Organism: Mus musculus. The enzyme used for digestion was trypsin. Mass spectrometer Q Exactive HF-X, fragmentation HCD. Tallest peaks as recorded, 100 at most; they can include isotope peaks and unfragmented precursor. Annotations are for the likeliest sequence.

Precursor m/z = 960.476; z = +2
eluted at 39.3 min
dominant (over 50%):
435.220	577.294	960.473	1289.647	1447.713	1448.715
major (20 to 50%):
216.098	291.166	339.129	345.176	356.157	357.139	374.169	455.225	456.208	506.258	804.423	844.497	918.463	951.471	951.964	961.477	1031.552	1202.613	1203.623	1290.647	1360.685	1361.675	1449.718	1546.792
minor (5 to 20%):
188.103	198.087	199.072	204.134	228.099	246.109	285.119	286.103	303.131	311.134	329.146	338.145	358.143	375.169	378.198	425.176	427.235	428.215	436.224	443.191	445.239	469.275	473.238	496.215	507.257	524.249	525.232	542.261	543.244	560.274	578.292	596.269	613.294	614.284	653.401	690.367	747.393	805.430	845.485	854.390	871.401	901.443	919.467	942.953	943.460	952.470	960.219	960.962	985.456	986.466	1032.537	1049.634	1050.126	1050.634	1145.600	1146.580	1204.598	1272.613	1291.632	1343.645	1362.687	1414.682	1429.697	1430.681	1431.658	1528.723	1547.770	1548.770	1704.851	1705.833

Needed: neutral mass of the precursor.
1918.937 Da, the result of (m/z minus 1.00728) times 2.

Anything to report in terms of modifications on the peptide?
No, there is none to report.

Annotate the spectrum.
1447.713 [y17+], 1289.647 [y15+], 577.294 [y7+], 1448.715 [y17+ 13C], 435.220 [y5+], 960.473 [prec++], 506.258 [y6+], 1202.613 [y14+], 804.423 [y10+], 918.463 [y11+], 1290.647 [y15+ 13C], 1360.685 [y16+], 357.139 [b4-NH3+], 356.157 [b4-H2O+], 951.471 [prec-H2O++], 374.169 [b4+], 951.964 [prec-H2O++ 13C], 456.208 [b5-NH3+], 1449.718 [y17+ 13C2], 1031.552 [y12+], 455.225 [b5-H2O+], 345.176 [SSAV internal], 216.098 [b2+], 1203.623 [y14+ 13C], 1546.792 [y18+], 291.166 [y3+], 952.470 [prec-H2O++ 13C2], 919.467 [y11+ 13C], 805.430 [y10+ 13C], 473.238 [b5+], 1145.600 [y13+], 378.198 [y4+], 747.393 [y9+], 578.292 [y7+ 13C], 1430.681 [y17-NH3+], 445.239 [a5+], 285.119 [b3-H2O+], 543.244 [b6-NH3+], 204.134 [y2+], 985.456 [b11-NH3+], 303.131 [b3+], 246.109 [SSA internal], 507.257 [y6+ 13C], 198.087 [b2-H2O+], 690.367 [y8+], 1272.613 [y15-NH3+], 286.103 [b3-NH3+], 375.169 [b4+ 13C], 436.224 [y5+ 13C], 1343.645 [b15+], 560.274 [b6+], 613.294 [b7-H2O+], 1429.697 [y17-H2O+], 901.443 [y11-NH3+], 542.261 [b6-H2O+], 228.099 [SSA-H2O internal], 199.072 [b2-NH3+], 188.103 [a2+], 614.284 [b7-NH3+], 871.401 [b10-H2O+], 358.143 [b4-NH3+ 13C], 1704.851 [y20+], 1414.682 [b16+], 986.466 [b11-NH3+ 13C]

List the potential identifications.
* QSSAVSASGNLNGGIAAGSSGK [0.99]

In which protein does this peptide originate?
Set1/Ash2 histone methyltransferase complex subunit ASH2 (Ash2l, Q91X20), residues 268 to 289.

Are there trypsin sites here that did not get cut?
None present.

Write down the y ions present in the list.
y2, y3, y4, y5, y6, y7, y8, y9, y10, y11, y12, y13, y14, y15, y16, y17, y18 and y20.